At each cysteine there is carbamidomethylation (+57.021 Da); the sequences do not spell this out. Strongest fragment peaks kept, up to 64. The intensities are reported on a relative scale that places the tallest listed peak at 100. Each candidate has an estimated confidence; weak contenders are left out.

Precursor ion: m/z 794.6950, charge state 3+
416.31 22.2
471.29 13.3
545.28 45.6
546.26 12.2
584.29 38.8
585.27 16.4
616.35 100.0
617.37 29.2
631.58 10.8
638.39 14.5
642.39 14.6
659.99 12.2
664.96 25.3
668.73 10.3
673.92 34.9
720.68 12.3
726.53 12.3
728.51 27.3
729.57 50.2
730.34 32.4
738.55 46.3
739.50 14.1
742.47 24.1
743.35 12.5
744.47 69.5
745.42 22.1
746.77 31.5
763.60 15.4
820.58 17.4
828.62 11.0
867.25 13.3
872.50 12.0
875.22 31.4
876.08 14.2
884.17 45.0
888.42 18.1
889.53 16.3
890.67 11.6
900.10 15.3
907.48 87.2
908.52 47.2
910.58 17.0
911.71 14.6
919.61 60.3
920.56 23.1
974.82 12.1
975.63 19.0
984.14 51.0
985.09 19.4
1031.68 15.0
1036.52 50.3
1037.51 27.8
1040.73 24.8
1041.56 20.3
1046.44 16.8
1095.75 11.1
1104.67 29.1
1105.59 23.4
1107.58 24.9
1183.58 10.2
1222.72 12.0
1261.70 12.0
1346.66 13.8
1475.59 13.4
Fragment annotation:
m/z 416.31: y(3)
m/z 471.29: b(4)
m/z 545.28: y(4)
m/z 546.26: y(4) 13C
m/z 584.29: b(5)
m/z 585.27: b(5) 13C
m/z 616.35: y(5)
m/z 617.37: y(5) 13C
m/z 638.39: b(12)++
m/z 659.99: y(11)-H2O++
m/z 664.96: b(13)-H2O++
m/z 668.73: y(11)++
m/z 673.92: b(13)++
m/z 728.51: b(7)
m/z 738.55: b(14)++
m/z 744.47: y(6)
m/z 745.42: y(6) 13C
m/z 884.17: b(16)++
m/z 888.42: b(8)
m/z 900.10: y(16)++
m/z 907.48: y(7)
m/z 908.52: y(7) 13C
m/z 910.58: b(17)-H2O++
m/z 919.61: b(17)++
m/z 984.14: b(18)++
m/z 1031.68: b(19)-H2O++
m/z 1036.52: y(8)
m/z 1037.51: y(8) 13C
m/z 1040.73: b(19)++
m/z 1046.44: b(10)
m/z 1104.67: b(20)++ or y(20)-H2O++
m/z 1107.58: y(9)
m/z 1222.72: y(10)
m/z 1346.66: b(13)
m/z 1475.59: b(14)
Possible peptides: {"RDQALGSCSANDAEYQAELQR": "very high"}
Calculated mass: 2381.0666 Da
Error: -1.4 ppm
Bond coverage: 14 of 20
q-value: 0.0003
Protein: GTD-binding domain-containing protein (At2g24140, A0A1P8AZT2)
Location: 240-260
Taxon: Arabidopsis thaliana
Measured neutral mass: 2381.063 Da
Order not fixed by the main ion series: R1-A4, G6-S7, S9-A10, Q20-R21

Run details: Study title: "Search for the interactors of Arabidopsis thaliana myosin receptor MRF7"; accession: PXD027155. Taxonomy: Arabidopsis thaliana. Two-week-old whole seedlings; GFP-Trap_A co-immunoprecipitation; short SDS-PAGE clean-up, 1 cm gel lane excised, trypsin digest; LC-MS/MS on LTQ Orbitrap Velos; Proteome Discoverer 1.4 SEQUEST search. The sample: strain: Col-0; material: whole seedlings; genotype: overexpression of GFP-ΔMRF7 (lacking DUF593); treatment: GFP-Trap pull-down; time: 2 weeks; medium: half-strength MS agar; extract: GFP-Trap co-immunoprecipitate, in-gel trypsin digest. Protease: trypsin. How were the spectra acquired? On LTQ Orbitrap Velos, using CID. The fragment scans are low resolution (about ±0.5 m/z).